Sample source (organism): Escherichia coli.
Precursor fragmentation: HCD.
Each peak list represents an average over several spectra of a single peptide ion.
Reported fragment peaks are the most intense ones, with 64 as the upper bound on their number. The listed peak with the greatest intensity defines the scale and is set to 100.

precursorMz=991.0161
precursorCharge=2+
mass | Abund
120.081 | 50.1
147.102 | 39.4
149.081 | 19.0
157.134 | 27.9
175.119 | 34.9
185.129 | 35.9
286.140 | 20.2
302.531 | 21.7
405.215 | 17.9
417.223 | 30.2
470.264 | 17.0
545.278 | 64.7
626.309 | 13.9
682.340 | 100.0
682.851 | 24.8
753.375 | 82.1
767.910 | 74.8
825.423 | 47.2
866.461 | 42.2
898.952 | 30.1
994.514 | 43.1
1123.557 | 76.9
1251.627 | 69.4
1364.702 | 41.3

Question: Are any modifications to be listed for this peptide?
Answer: Yes, namely deamidation on N4.

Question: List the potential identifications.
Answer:
- ALFN(+0.98)GLLQEQLAHQNQR	confident

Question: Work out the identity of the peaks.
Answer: 682.340 = y5+; 753.375 = y6+; 1123.557 = y9+; 767.910 = y13++; 1251.627 = y10+; 545.278 = y4+; 120.081 = imm(F); 825.423 = y14++; 994.514 = y8+; 866.461 = y7+; 1364.702 = y11+; 185.129 = b2+; 175.119 = y1+; 417.223 = y3+; 898.952 = y15++; 157.134 = a2+; 682.851 = y11++; 286.140 = int N(+0.98)GL; 626.309 = y10++

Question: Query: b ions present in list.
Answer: b2.

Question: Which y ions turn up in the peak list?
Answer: y1, y3, y4, y5, y6, y7, y8, y9, y10, y11, y13, y14 and y15.

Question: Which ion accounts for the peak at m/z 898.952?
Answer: It is y15++ at m/z 898.952: the last 15 residues (FNGLLQEQLAHQNQR), charge 2+.